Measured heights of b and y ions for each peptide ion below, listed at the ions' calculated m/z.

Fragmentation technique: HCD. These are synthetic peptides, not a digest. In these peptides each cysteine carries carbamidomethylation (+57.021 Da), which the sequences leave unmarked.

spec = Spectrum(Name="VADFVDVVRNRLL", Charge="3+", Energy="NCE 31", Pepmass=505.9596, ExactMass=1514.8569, peak_mz=[132.102,171.113,286.140,435.288,492.801,542.335,615.870,673.383,708.902], int=[10,120,40,120,50,100,320,1000,860], annotation=["y1","b2","b3","y7++","y8++","y9++","y10++","y11++","y12++"])

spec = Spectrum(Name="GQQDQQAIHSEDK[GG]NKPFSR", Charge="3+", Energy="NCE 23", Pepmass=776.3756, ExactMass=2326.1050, peak_mz=[186.087,314.146,429.173,495.778,506.272,553.291,557.231,661.328,685.290,729.858,786.400,821.918,885.948,911.427,949.977,1007.490,1071.520], int=[480,160,110,250,200,90,80,140,80,420,320,440,360,200,560,1000,970], annotation=["b2","b3","b4","y7++","y4","y8++","b5","y10++","b6","y11++","y12++","y13++","y14++","b15++","y15++","y16++","y17++"])

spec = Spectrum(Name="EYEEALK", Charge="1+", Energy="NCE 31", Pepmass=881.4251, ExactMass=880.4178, peak_mz=[147.113,260.197,293.113,331.234,422.156,460.277,551.198,622.235,752.383], int=[180,240,370,320,1000,140,980,360,30], annotation=["y1","y2","b2","y3","b3","y4","b4","b5","y6"])

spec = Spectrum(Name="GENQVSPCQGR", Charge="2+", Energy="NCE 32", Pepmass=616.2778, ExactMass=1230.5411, peak_mz=[175.119,187.071,232.140,301.114,309.145,352.661,360.199,429.173,520.230,528.241,615.273,617.282,704.314,803.383,931.441,1045.484], int=[30,90,50,70,30,10,20,90,30,60,20,530,1000,390,70,30], annotation=["y1","b2","y2","b3","y5++","y6++","y3","b4","y4","b5","b6","y5","y6","y7","y8","y9"])

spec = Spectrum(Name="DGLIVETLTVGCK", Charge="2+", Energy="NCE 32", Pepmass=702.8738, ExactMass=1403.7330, peak_mz=[147.113,173.056,286.140,307.143,364.165,399.224,463.233,498.292,564.281,677.365,778.413,907.455,1006.524,1119.608], int=[30,60,1000,80,300,210,160,40,220,100,210,400,570,140], annotation=["y1","b2","b3","y2","y3","b4","y4","b5","y5","y6","y7","y8","y9","y10"])

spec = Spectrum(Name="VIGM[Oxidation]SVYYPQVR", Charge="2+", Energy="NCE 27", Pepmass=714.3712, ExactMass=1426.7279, peak_mz=[175.119,213.160,270.181,274.187,402.246,417.217,499.299,504.249,579.784,603.317,608.295,662.362,664.837,766.380,825.425,924.494,929.444,1011.526,1158.561,1215.583], int=[80,180,200,20,20,150,710,70,30,60,30,460,40,30,1000,240,30,500,40,350], annotation=["y1","b2","b3","y2","y3","b4","y4","b5","y9++","b6","y10++","y5","y11++","b7","y6","y7","b8","y8","y9","y10"])